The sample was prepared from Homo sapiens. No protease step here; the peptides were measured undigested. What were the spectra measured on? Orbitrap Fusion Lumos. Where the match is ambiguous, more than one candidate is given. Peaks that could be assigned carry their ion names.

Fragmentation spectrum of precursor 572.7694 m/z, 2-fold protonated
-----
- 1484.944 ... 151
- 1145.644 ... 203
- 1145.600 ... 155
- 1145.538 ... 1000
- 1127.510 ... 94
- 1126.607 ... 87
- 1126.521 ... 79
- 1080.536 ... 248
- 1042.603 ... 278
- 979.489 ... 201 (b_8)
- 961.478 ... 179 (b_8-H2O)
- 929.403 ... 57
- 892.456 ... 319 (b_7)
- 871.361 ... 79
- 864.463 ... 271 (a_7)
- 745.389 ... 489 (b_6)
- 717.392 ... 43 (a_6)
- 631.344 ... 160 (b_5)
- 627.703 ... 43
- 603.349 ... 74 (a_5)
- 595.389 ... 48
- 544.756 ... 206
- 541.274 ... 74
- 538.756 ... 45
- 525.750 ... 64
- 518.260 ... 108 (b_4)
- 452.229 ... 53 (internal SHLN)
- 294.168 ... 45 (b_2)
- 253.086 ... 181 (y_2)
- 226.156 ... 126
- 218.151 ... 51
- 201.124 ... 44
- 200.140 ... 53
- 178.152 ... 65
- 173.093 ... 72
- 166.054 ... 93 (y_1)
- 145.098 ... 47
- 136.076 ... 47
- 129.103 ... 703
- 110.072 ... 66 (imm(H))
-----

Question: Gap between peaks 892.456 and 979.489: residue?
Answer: The gap is 87.033, which matches serine (S), residue mass 87.032.

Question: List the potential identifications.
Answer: HRSHLNFSM[Oxidation]
Reliability: 99%

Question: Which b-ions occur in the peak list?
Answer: b2, b4, b5, b6, b7 and b8.

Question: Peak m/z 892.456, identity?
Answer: The peak at m/z 892.456 is assigned to b_7, which represents the first 7 residues (HRSHLNF), charge 1+.

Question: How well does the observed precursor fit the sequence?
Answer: Compared with the calculated m/z (572.7695), the error amounts to -0.1 ppm.

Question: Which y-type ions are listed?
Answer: y1 and y2.